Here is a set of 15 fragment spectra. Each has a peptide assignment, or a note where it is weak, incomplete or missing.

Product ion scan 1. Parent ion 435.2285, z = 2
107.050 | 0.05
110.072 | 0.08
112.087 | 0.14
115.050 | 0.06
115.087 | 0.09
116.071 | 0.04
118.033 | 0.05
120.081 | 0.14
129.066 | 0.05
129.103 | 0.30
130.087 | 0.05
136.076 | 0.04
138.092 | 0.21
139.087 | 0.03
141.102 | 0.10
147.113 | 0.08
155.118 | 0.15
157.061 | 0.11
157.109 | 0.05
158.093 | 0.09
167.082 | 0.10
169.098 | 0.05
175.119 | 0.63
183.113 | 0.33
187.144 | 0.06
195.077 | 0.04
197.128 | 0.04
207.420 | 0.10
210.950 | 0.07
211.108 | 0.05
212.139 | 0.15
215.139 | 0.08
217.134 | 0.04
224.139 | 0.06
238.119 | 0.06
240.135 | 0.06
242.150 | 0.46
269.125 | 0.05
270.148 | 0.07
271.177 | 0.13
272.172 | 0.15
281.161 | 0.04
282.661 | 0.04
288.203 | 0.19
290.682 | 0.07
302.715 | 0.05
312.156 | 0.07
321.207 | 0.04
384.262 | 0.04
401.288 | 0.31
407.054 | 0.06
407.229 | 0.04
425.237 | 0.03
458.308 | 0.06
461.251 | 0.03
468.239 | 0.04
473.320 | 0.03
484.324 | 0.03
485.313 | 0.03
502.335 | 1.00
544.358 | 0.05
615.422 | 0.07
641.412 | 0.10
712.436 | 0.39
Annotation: y1 175.119 | y2 288.203 | y3 401.288 | y4 502.335 | y5 615.422 | y1-H2O 157.109 | y1-NH3 158.093 | y2-NH3 271.177 | y3-NH3 384.262 | y4-H2O 484.324 | y4-NH3 485.313 | b2-H3PO4 157.061 | b3-H3PO4 270.148 | imm(R-NH3) 112.087
Call: SS[Phospho]ITLIR
Estimated probability: 55%
Could also be: S[Phospho]SITLIR, probability 40%
Same sequence; the site is what is uncertain.

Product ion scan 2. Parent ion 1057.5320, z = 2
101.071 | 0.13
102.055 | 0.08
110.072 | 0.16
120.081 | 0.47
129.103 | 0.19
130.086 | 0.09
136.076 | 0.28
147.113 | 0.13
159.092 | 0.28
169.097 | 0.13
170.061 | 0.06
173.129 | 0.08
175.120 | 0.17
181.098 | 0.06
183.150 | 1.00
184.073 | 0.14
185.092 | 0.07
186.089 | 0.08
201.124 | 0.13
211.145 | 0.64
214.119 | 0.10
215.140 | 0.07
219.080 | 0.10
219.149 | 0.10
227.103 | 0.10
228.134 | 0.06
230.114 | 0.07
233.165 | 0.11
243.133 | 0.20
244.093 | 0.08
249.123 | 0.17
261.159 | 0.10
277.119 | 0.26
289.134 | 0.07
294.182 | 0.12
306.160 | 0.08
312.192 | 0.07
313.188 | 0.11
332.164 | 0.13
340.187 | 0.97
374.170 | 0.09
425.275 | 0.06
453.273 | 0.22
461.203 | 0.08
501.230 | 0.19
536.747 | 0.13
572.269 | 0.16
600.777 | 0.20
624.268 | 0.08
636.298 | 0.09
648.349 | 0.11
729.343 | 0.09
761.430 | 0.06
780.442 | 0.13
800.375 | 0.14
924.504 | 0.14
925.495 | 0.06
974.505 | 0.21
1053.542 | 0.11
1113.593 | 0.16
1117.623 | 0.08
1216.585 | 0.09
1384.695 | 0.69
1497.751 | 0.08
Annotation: none
Call: no peptide assigned

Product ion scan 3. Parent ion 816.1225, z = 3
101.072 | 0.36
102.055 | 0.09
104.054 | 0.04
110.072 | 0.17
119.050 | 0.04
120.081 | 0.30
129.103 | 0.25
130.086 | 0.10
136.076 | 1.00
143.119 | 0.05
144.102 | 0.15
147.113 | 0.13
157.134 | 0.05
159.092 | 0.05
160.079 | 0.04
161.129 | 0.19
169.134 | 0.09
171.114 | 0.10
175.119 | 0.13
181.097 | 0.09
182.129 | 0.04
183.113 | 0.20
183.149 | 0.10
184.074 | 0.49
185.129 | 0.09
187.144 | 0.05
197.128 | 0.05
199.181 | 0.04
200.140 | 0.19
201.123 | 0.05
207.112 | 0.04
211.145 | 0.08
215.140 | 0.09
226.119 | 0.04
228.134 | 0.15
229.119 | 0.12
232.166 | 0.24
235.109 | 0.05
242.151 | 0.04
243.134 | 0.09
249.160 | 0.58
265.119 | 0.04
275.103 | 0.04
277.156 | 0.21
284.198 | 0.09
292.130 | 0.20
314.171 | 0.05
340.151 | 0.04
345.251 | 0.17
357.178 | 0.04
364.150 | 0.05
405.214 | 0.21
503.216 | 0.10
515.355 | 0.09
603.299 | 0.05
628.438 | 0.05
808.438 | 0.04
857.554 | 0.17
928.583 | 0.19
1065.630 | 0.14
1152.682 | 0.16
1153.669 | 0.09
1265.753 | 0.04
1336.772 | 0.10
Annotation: none
Call: no confident match

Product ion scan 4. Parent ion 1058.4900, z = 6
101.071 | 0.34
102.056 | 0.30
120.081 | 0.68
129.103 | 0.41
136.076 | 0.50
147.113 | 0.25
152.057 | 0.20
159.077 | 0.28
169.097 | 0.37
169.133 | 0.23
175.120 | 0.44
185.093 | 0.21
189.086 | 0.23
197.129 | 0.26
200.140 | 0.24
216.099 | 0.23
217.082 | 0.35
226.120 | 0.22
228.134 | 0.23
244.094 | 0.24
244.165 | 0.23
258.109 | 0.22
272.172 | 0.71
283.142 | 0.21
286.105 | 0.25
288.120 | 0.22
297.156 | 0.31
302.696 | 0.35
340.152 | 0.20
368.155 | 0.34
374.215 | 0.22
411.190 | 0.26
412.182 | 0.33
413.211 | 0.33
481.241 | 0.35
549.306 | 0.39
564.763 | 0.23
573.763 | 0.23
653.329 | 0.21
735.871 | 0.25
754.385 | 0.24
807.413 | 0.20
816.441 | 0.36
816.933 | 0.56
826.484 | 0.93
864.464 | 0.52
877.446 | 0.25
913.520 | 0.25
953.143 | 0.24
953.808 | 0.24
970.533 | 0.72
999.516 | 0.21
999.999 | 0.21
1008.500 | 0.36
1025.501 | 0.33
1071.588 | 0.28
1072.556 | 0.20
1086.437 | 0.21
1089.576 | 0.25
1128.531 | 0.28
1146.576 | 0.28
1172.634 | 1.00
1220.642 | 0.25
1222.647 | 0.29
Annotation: none
Call: unidentified

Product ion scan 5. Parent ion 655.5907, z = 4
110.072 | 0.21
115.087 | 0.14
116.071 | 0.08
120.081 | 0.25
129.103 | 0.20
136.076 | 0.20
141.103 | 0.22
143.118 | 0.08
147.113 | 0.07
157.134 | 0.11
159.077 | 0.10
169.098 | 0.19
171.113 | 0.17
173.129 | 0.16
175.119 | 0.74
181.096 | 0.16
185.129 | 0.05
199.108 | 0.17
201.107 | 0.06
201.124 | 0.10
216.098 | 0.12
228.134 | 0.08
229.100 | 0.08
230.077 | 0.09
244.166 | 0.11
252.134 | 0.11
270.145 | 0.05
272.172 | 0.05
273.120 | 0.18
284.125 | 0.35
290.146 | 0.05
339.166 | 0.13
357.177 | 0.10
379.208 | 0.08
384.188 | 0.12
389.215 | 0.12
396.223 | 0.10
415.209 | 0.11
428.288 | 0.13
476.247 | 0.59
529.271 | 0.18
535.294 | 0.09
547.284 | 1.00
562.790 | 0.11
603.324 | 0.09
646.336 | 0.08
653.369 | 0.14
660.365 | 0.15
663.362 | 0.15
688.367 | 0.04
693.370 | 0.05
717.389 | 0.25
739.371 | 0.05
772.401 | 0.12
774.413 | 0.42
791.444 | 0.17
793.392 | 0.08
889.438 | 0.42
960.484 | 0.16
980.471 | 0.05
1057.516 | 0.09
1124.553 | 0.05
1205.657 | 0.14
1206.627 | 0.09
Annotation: none
Call: unknown

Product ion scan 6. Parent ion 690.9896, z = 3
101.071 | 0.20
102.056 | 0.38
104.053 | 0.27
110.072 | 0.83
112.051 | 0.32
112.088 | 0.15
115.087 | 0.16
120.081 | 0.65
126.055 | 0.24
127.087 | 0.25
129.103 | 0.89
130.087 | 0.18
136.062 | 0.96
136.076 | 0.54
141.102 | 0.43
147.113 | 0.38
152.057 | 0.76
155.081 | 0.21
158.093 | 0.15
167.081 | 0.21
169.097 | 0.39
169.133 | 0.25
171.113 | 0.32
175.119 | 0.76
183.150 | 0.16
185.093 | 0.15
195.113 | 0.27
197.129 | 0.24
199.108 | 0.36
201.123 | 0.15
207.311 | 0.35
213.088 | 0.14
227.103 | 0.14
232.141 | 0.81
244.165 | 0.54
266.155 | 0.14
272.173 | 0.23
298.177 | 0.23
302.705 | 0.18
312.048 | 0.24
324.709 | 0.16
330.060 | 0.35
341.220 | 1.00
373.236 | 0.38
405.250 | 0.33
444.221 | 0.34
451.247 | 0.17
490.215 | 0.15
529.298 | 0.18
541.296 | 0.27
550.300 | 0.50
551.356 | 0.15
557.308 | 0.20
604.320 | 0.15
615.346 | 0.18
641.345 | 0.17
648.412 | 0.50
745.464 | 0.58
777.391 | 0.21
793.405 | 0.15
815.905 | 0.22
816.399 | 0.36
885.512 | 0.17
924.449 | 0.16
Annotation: none
Call: none found

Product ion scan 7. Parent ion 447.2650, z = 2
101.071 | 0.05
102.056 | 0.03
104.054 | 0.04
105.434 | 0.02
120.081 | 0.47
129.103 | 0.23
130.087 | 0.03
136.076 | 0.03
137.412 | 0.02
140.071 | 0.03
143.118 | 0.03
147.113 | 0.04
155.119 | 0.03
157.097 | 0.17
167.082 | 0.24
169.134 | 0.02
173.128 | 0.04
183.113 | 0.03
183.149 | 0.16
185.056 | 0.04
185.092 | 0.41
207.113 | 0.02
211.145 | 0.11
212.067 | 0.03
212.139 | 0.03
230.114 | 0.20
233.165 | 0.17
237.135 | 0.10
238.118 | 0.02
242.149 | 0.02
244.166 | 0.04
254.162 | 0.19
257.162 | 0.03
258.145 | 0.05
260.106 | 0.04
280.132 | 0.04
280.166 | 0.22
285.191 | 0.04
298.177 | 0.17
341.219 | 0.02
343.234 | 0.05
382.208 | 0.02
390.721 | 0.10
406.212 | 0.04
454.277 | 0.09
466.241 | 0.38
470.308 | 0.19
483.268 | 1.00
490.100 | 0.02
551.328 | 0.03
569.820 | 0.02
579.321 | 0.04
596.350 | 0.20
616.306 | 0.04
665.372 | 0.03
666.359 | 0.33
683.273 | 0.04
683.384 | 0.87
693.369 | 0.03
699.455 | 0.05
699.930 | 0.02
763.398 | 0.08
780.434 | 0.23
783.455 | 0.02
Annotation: none
Call: unidentified

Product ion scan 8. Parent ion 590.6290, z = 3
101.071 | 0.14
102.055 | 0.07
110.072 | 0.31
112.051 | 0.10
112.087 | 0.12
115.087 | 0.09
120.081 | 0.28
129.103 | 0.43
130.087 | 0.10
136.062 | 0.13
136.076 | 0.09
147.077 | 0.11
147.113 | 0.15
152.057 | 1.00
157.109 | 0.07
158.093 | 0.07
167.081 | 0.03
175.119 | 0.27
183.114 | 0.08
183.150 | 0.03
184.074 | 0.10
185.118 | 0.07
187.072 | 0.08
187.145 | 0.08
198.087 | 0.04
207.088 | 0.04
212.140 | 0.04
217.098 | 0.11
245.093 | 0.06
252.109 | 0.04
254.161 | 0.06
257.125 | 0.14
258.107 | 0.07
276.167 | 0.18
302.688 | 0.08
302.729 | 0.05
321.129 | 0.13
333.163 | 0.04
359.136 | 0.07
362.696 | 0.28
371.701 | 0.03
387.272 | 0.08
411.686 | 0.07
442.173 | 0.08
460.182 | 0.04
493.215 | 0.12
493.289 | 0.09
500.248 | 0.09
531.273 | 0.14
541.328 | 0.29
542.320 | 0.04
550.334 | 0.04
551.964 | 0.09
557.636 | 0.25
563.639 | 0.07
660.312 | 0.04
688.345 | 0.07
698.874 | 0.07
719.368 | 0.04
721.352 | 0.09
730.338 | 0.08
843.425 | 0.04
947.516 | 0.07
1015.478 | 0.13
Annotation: none
Call: unknown

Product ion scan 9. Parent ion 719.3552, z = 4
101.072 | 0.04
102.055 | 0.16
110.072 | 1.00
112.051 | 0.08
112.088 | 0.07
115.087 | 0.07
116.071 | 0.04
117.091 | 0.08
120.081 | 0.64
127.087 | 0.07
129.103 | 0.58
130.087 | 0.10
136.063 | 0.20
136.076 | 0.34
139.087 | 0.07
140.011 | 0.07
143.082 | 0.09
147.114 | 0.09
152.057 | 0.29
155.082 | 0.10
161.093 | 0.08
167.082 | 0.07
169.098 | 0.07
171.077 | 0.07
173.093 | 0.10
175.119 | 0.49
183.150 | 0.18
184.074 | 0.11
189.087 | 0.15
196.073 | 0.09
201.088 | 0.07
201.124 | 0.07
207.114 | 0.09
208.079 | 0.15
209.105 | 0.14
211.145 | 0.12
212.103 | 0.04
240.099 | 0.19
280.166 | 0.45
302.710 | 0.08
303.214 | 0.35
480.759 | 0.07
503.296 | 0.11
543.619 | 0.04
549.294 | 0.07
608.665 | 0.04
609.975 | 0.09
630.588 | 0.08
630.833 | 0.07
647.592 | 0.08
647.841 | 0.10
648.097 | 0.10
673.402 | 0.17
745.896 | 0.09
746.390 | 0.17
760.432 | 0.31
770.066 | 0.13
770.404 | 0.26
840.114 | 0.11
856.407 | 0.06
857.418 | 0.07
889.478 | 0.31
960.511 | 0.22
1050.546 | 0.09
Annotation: none
Call: unassigned

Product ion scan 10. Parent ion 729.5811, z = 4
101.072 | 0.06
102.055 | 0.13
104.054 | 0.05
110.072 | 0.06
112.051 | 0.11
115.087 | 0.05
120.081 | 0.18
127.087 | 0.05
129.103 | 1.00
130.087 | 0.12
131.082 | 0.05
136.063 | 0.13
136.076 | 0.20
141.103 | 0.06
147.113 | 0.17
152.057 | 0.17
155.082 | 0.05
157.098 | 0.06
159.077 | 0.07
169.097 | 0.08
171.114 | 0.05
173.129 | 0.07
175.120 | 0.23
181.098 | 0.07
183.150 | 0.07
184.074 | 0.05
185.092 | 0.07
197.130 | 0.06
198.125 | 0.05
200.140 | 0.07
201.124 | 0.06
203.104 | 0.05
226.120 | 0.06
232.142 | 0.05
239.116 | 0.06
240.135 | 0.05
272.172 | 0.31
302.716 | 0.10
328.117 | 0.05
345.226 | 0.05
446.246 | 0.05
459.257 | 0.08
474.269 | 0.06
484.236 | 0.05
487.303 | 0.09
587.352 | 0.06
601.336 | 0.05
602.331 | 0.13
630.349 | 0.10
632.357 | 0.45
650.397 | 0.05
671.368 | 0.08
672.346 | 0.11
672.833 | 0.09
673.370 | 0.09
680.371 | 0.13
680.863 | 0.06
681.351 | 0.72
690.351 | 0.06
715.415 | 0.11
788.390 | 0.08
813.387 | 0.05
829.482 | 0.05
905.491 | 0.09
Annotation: none
Call: unidentified

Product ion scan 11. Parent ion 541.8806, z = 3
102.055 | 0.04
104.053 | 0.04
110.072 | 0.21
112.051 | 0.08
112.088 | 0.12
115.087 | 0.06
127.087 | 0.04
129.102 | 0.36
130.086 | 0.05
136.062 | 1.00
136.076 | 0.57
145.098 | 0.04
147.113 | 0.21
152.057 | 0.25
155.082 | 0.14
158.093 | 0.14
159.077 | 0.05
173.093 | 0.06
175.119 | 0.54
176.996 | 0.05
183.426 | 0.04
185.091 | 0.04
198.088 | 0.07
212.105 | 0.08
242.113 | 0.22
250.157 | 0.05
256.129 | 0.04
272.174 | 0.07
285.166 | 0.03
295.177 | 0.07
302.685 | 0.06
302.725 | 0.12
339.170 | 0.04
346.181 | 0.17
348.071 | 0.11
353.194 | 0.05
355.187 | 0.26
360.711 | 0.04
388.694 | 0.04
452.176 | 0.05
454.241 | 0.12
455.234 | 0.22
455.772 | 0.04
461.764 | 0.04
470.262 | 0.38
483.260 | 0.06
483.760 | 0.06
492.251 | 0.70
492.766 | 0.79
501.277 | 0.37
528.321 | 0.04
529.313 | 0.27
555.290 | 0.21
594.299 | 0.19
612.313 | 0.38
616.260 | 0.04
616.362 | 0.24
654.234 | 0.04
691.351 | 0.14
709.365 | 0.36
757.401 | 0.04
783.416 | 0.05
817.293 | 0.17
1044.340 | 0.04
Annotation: none
Call: no confident match

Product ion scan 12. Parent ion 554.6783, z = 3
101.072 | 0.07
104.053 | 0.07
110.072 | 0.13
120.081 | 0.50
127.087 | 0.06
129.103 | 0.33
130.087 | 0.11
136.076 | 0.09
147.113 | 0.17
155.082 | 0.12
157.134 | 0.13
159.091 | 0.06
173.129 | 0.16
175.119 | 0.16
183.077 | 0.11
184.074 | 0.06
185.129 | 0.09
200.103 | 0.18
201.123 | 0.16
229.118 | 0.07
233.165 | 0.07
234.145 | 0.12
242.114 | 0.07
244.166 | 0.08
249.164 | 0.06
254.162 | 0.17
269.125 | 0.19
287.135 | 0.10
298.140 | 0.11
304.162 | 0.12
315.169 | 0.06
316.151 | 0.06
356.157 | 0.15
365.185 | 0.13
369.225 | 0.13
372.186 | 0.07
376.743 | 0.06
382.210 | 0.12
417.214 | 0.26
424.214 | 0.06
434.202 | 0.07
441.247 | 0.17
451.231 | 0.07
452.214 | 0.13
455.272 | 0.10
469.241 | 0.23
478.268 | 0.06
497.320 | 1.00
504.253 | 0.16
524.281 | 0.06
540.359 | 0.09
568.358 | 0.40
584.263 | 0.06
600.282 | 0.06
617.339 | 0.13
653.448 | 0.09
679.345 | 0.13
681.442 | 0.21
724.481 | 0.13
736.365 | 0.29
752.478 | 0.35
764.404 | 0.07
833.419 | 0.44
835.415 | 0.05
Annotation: none
Call: none found

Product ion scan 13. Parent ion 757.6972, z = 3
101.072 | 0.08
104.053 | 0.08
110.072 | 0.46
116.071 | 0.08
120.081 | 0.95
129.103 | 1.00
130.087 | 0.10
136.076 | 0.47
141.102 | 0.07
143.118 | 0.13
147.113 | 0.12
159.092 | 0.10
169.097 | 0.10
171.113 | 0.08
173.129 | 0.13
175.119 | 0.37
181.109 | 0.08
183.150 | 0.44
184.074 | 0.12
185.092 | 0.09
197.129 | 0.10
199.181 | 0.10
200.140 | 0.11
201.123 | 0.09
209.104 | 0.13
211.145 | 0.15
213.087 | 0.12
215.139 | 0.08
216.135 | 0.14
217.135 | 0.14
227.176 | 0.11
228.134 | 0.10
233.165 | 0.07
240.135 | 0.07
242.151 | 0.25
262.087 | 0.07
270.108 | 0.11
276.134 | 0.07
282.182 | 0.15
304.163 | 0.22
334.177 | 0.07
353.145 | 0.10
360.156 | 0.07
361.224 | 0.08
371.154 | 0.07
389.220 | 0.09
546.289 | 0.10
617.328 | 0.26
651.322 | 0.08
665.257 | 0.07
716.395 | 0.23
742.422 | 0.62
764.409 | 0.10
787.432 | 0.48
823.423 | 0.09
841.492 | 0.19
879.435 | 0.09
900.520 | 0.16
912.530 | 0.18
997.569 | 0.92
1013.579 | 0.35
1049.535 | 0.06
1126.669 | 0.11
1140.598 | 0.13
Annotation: none
Call: none found

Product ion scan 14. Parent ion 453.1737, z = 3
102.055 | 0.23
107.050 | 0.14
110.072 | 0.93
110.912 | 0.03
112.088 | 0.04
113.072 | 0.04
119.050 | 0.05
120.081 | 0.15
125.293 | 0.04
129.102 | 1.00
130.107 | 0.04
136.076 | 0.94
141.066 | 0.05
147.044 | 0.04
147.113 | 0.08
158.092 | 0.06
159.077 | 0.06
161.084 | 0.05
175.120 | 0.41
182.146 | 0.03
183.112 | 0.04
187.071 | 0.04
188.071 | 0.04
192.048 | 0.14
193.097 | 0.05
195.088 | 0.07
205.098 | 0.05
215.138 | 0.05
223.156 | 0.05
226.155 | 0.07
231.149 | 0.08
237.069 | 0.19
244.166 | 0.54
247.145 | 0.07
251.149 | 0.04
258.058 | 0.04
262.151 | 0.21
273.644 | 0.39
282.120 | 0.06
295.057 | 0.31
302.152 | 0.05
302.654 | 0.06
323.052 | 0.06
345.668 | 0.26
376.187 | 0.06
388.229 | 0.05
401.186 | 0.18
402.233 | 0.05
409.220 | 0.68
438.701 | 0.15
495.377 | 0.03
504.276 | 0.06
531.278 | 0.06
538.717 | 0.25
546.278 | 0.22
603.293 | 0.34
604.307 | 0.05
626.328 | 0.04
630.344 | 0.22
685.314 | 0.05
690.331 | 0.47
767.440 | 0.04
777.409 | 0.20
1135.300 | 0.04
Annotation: none
Call: no confident match

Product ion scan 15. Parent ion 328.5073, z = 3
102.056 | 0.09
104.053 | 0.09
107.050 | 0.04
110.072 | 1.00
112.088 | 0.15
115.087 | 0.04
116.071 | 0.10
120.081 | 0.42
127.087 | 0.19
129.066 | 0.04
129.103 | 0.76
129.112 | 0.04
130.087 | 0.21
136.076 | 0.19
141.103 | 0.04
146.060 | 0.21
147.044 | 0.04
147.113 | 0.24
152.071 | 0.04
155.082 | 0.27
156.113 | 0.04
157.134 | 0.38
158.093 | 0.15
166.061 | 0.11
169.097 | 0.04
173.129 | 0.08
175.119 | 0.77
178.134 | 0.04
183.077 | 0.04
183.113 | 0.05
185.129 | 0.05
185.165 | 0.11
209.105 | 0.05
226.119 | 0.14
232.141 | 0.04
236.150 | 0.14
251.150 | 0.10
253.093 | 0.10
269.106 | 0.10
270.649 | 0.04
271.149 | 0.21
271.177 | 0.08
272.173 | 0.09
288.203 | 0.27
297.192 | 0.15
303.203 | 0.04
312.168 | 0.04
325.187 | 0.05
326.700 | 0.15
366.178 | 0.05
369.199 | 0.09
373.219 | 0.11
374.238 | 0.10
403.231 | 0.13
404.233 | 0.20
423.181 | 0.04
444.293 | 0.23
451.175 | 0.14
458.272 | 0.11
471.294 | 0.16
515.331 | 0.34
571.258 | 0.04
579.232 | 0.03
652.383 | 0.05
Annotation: y1 175.119 | y2 288.203 | y4 444.293 | y5 515.331 | y6 652.383 | y6++ 326.700 | y1-NH3 158.093 | y2-NH3 271.177 | b2-H2O 183.077 | b4-H2O 451.175 | b6-H2O 579.232 | a1 102.056 | imm(M) 104.053 | imm(H) 110.072 | imm(R-NH3) 112.088 | imm(R) 129.112
Call: EAMHAGVIR
Estimated probability: 90%

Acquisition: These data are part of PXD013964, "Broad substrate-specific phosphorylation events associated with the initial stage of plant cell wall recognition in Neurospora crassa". The sample is from Neurospora crassa. For digestion, trypsin was used. Instrument for these spectra: Q Exactive.